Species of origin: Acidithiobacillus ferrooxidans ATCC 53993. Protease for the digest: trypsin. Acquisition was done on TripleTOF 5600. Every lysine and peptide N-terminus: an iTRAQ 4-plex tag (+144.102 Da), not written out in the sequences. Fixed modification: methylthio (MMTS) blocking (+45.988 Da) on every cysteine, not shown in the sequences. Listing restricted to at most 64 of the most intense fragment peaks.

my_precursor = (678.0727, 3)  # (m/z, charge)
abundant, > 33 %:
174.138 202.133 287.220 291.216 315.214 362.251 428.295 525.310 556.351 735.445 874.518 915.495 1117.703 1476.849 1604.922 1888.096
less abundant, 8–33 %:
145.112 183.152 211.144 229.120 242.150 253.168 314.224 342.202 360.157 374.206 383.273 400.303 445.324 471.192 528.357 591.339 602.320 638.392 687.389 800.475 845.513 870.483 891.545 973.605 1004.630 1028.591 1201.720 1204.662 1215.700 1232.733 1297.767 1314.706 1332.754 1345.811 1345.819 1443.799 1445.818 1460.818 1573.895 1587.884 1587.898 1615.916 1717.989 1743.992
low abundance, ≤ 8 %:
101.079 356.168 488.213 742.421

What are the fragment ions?
291.216  y1+ +K
362.251  y2+ +A
525.310  y3+ +Y
638.392  y4+ +I
735.445  y5+ +P
891.545  y6+ +R
1004.630  y7+ +L
1117.703  y8+ +L
1232.733  y9+ +D
1345.819  y10+ +L
1476.849  y11+ +M
1604.922  y12+ +Q
1717.989  y13+ +I
202.133  b1+ +G
315.214  b2+ +I
428.295  b3+ +I
556.351  b4+ +Q
687.389  b5+ +M
800.475  b6+ +L
915.495  b7+ +D
1028.591  b8+ +L
1297.767  b10+ +LR
874.518  y6-NH3+
1215.700  y9-NH3+
1587.898  y12-NH3+
174.138  a1+
287.220  a2+
400.303  a3+
528.357  a4+
360.157  int(MLD)
374.206  int(PIY)
383.273  int(LLR)
488.213  int(QMLD)

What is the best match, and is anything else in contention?
GIIQMLDLLRPIYAK
P(correct): 99%

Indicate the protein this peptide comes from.
S-adenosylmethionine synthase (metK, B5EN11), residues 343 to 357.

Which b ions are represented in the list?
b1, b2, b3, b4, b5, b6, b7, b8 and b10.

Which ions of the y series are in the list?
y1, y2, y3, y4, y5, y6, y7, y8, y9, y10, y11, y12 and y13.

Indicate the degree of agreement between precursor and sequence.
Calculated m/z 678.0792 implies an error of -9.6 ppm.